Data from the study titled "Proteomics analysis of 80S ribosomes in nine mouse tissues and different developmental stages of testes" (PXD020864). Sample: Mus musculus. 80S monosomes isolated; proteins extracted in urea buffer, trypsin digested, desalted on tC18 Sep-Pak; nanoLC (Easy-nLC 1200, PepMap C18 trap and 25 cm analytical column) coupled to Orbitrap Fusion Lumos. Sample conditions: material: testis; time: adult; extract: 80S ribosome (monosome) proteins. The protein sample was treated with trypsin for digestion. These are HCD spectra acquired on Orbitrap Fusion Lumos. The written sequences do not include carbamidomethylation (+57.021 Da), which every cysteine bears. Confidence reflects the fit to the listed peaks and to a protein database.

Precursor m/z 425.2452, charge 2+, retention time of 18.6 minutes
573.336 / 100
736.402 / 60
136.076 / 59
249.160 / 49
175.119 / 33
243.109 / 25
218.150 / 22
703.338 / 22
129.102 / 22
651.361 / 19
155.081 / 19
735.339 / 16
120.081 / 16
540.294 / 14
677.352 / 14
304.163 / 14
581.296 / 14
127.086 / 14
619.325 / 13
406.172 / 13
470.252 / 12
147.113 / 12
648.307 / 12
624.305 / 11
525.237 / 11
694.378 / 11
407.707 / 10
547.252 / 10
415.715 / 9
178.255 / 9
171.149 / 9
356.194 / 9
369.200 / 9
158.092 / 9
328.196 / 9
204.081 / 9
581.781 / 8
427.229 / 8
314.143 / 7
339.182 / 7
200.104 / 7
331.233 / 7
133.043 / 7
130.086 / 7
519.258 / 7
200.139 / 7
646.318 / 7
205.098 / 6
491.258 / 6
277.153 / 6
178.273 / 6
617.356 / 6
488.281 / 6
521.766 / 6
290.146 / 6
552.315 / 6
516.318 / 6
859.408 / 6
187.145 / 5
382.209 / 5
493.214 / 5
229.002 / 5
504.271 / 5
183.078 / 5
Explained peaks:
129.102	y_1-H2O
130.086	y_1-NH3
136.076	imm(Y)
147.113	y_1
200.139	y_2-H2O
218.150	y_2
243.109	GGQ internal
249.160	a_2
277.153	b_2
331.233	y_3
356.194	GGQI internal
406.172	YGGQ internal
491.258	a_5
516.318	y_5
519.258	b_5
573.336	y_6
736.402	y_7
Best candidate: IYGGQIAK 0.99
Modified residues: none
Mass error: +0.3 ppm
Bond coverage: 6 of 7
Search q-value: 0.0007
From protein: Inactive serine protease 39 (Prss39, O70169)
Protein positions: 68-75
Taxon: Mus musculus
Measured neutral mass: 848.476 Da
Residues whose order the peaks leave open: G4-Q5